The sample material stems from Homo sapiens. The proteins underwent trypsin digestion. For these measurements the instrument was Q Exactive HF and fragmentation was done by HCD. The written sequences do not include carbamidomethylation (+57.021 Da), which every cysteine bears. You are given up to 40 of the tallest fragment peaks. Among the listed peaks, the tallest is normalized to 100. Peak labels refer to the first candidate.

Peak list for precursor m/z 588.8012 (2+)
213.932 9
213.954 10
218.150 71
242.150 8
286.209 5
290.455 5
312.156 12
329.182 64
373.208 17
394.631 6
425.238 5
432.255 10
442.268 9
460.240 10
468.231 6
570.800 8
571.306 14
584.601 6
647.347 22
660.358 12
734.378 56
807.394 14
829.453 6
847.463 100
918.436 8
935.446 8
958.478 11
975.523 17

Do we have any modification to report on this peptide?
Yes - oxidation on M5 and lactylation on K6.

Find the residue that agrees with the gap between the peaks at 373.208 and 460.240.
Spacing 87.032 -> serine (S), residue mass 87.032.

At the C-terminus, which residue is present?
K (lysine).

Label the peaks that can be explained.
| m/z | ion |
|---|---|
| 373.208 | y3 |
| 807.394 | y6 |
| 660.358 | y5 |
| 460.240 | y4 |
| 242.150 | b3 |
| 935.446 | y7 |
| 468.231 | y7++ |

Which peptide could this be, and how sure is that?
1) AGLQM[Oxidation]K[Lactyl]SPEK (good)

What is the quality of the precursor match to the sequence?
Using the theoretical m/z of 588.8001, one obtains an error of +1.9 ppm.

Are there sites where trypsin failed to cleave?
None present.